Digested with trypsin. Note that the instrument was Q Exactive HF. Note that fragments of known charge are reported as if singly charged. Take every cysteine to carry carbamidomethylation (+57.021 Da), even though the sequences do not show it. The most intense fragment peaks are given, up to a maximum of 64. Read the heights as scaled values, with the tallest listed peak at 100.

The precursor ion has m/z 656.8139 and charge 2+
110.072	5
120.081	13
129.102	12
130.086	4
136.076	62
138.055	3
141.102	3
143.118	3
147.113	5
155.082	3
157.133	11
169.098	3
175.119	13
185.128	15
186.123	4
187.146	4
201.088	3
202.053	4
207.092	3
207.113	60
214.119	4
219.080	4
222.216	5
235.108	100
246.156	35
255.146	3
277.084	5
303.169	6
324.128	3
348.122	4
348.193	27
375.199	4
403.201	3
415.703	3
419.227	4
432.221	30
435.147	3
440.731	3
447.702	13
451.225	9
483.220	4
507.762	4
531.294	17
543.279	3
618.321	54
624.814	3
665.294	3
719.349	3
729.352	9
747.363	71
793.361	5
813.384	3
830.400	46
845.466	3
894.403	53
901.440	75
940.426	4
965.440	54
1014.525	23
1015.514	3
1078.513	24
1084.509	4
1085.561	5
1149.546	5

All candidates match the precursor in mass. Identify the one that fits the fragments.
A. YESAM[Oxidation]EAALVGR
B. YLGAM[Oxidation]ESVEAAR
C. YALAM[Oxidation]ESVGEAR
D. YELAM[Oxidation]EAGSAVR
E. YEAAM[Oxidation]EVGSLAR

Option C: YALAM[Oxidation]ESVGEAR. In terms of matched b and y ions, the counts are 2 for A, 3 for B, 16 for C, 2 for D and 3 for E.

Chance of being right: 99%
Assigned peaks: 235.11 = b2, 901.44 = y9-CH4SO, 747.36 = y7, 136.08 = imm. Y, 207.11 = a2, 965.44 = y9, 618.32 = y6, 894.40 = y8, 830.40 = y8-CH4SO, 246.16 = y2, 432.22 = y4, 348.19 = b3, 1078.51 = y10, 1014.53 = y10-CH4SO, 531.29 = y5, 185.13 = int. AL, 175.12 = y1, 447.70 = y8 2+, 157.13 = int. AL-CO, 729.35 = y7-H2O, 451.23 = y9-CH4SO 2+, 1085.56 = y11-CH4SO, 1149.55 = y11, 277.08 = int. M[Oxidation]E, 348.12 = int. AM[Oxidation]E, 219.08 = int. AM[Oxidation], 483.22 = y9 2+, 419.23 = b4, 375.20 = y3, 415.70 = y8-CH4SO 2+, 624.81 = precursor-CH4SO 2+, 403.20 = int. ALAM[Oxidation], 201.09 = int. EA